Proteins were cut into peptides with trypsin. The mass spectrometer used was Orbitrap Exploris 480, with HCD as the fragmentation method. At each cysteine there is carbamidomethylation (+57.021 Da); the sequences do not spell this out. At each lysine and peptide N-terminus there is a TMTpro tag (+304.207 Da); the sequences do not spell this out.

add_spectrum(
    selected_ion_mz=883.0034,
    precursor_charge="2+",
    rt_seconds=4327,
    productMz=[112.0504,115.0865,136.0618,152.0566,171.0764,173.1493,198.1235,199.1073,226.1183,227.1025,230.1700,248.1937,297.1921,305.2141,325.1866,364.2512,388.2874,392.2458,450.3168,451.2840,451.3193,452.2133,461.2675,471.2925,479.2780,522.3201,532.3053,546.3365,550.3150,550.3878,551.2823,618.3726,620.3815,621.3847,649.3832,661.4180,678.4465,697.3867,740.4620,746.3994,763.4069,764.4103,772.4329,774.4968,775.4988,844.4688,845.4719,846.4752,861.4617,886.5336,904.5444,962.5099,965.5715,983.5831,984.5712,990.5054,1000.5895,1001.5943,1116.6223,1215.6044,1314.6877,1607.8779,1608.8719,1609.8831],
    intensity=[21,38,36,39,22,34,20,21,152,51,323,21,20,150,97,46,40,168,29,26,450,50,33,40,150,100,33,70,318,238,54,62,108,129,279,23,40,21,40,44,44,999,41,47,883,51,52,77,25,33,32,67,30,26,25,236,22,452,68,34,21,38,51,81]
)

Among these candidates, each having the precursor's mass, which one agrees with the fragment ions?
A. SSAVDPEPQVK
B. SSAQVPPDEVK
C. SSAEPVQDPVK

Final answer: A, SSAVDPEPQVK. Totals of matched b and y ions: 15 for A, 7 for B and 7 for C.

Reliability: 0.99
Ions assigned:
  451.32 y1
  550.39 y2
  678.45 y3
  775.50 y4
  904.54 y5
  1001.59 y6
  1116.62 y7
  392.25 b1
  479.28 b2
  550.32 b3
  649.38 b4
  764.41 b5
  861.46 b6
  990.51 b7
  1314.69 b10
  661.42 y3-NH3
  886.53 y5-H2O
  983.58 y6-H2O
  984.57 y6-NH3
  461.27 b2-H2O
  532.31 b3-H2O
  746.40 b5-H2O
  364.25 a1
  451.28 a2
  522.32 a3
  621.38 a4
  962.51 a7
  198.12 internal PQ-CO
  199.11 internal PE-CO
  226.12 internal PQ
  227.10 internal PE
  325.19 internal PQV
  452.21 internal PEPQ
  551.28 internal PEPQV
  305.21 tag ion